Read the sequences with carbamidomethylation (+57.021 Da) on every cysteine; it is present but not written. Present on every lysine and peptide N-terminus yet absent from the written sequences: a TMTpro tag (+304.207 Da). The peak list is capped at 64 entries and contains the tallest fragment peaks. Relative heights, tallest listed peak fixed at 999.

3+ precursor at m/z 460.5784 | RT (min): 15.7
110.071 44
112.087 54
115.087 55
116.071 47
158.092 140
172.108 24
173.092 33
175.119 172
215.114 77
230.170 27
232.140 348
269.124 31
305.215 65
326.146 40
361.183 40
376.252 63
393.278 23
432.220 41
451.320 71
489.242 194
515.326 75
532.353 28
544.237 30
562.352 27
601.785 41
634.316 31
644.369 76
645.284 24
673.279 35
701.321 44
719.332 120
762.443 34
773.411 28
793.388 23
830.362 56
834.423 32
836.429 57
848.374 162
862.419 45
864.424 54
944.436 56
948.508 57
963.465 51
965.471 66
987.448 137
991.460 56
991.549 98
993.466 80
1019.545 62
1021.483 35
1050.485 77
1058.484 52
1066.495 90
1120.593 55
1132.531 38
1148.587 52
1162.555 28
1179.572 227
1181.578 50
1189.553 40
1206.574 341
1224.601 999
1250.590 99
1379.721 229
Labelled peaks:
- y1, 175.119
- y2, 232.140
- y3, 361.183
- y4, 432.220
- y5, 489.242
- y7, 719.332
- y8, 848.374
- b1, 376.252
- b2, 532.353
- b6, 948.508
- b7, 1019.545
- b8, 1148.587
- y1-NH3, 158.092
- y2-NH3, 215.114
- y7-H2O, 701.321
- y8-H2O, 830.362
- y9-NH3, 987.448
- b2-NH3, 515.326
- b3-NH3, 644.369
- b4-NH3, 773.411
- a7, 991.549
- a8, 1120.593
- parent, 1379.721
- immonium R-NH3, 112.087
- intact tag, 305.215
Proposed sequence: AREETGAEGR (confidence 99%)
Modifications: only the fixed ones
Formula: C49[13C]7H95N17[15N]2O21
Calculated monoisotopic mass: 1378.7125 Da
Mass error: +0.6 ppm
Bonds covered: 8 of 9
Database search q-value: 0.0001
Measured neutral mass: 1378.713 Da
Order not shown by the fragments: E4-T5

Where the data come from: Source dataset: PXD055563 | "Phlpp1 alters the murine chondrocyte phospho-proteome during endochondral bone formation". Origin (species): Mus musculus. Conditions of this sample: material: chondrocytes; extract: total protein (unenriched); fraction: 08. The proteins were cleaved with trypsin. Instrument for these spectra: Orbitrap Fusion Lumos.